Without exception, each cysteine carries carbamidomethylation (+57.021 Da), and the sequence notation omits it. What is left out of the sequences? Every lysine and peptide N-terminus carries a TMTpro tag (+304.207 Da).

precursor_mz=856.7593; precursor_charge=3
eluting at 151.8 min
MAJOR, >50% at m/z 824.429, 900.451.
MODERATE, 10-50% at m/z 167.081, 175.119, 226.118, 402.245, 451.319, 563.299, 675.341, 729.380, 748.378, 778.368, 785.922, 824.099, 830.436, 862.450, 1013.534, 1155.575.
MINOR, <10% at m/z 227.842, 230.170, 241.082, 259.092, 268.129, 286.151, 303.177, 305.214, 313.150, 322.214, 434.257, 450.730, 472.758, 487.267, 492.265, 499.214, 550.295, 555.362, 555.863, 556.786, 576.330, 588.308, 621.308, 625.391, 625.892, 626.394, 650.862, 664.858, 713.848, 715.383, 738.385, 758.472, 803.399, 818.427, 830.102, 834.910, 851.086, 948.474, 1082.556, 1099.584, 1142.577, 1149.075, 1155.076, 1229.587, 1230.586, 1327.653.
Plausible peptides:
1) LRS[Phospho]LEEEGQELPQSADVQR (prob. 99%)
Modifications: phosphorylation on S3 | Elemental formula: C98[13C]7H176N29[15N]2O41P | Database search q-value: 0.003 | Protein match: Nestin (NES, P48681) | Peptide ends: one end was not made by the enzyme | Order not shown by the fragments: L1-E5, G8-Q9, A15-D16
Annotated peaks:
y1	175.119
PQ internal	226.118
EE-H2O internal	241.082
EE internal	259.092
y2-NH3	286.151
y2	303.177
intact tag	305.214
PQS internal	313.150
b3-H3PO4 2+	322.214
y3	402.245
y8 2+	450.730
b5 2+	492.265
PQSAD internal	499.214
b6 2+	556.786
y5	588.308
b7 2+	621.308
b9-H3PO4 2+	664.858
y6	675.341
b9 2+	713.848
b10-H3PO4 2+	729.380
b10 2+	778.368
b11-H3PO4 2+	785.922
y7	803.399
precursor-H3PO4 3+	824.099
b11 2+	834.910
precursor-NH3 3+	851.086
y8	900.451
y9	1013.534
y10	1142.577
y12	1327.653

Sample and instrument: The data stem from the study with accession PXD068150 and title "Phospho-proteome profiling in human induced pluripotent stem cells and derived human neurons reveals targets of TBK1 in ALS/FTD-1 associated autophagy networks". Sample organism: Homo sapiens. The study identifies TBK1 phosphorylation targets linked to ALS/FTD by comparing isogenic induced pluripotent stem cell lines with different TBK1 genotypes, both as proliferating stem cells and as induced excitatory neurons. Samples were multiplexed with TMTpro 18-plex labels and analysed by phosphoproteomics normalised to protein abundance. Sample conditions: method: TMTpro 18-plex, Orbitrap HCD MS2. The protease used was trypsin. Fragmentation used: HCD.